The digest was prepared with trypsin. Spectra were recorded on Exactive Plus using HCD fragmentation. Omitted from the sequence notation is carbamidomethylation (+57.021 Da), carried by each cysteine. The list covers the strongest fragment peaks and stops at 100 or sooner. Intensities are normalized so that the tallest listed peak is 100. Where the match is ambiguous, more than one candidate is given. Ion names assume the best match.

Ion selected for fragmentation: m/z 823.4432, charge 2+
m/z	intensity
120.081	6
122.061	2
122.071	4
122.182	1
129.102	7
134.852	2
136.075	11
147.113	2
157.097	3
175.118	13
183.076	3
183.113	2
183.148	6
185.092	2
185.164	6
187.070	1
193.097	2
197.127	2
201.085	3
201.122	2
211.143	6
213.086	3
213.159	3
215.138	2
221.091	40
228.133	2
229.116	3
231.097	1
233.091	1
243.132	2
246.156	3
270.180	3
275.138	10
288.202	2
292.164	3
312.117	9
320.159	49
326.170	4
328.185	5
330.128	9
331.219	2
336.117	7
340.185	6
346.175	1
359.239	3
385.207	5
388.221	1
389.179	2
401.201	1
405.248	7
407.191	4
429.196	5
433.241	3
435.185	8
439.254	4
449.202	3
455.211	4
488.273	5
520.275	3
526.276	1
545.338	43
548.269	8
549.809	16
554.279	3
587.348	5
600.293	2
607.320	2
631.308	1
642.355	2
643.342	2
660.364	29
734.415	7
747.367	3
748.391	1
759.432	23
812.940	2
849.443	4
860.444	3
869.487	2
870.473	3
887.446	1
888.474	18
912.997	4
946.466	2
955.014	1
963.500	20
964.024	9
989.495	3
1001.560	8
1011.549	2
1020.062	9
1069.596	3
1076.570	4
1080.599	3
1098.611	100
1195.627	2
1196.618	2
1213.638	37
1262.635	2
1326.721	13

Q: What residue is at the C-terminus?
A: R, arginine.

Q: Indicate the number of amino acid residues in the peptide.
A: Length: 15 residues.

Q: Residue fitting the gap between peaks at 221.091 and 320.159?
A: A difference of 99.068 is observed; it matches valine (V), residue mass 99.068.

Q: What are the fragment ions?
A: GV-CO internal (129.102) | immonium Y (136.075) | GV internal (157.097) | y1 (175.118) | SL-H2O internal (183.113) | PL-CO internal (183.148) | DP-CO internal (185.092) | VI-CO internal (185.164) | a2 (193.097) | SL internal (201.122) | PL internal (211.143) | DP internal (213.086) | VI internal (213.159) | LE-CO internal (215.138) | b2 (221.091) | ID internal (229.116) | LE internal (243.132) | GVI internal (270.180) | y2 (288.202) | a3 (292.164) | b3 (320.159) | IDP internal (326.170) | VID internal (328.185) | PLE internal (340.185) | GVID internal (385.207) | a4 (405.248) | b4 (433.241) | IDPL internal (439.254) | DPLE internal (455.211) | a5 (520.275) | y5 (545.338) | b5 (548.269) | y10 2+ (549.809) | PLEVD internal (554.279) | y11 2+ (607.320) | y6-H2O (642.355) | y6-NH3 (643.342) | y6 (660.364) | y7 (759.432) | y8-H2O (870.473) | b8 (887.446) | y8 (888.474) | y9 (1001.560) | y10-H2O (1080.599) | y10 (1098.611) | y11-H2O (1195.627) | y11-NH3 (1196.618) | y11 (1213.638) | y12 (1326.721)

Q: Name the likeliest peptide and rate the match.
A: YGVIDPLEVDGSLIR - 99%

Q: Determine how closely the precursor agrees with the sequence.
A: Theoretical m/z = 823.4434, thus error = -0.3 ppm.

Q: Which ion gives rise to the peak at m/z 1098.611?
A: The peak at m/z 1098.611 comes from y10, that is, the last 10 residues (PLEVDGSLIR), charge 1+.

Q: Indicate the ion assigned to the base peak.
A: Ion: y10. m/z: 1098.611. Corresponds to the last 10 residues (PLEVDGSLIR), charge 1+.

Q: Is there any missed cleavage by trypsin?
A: Count: 0.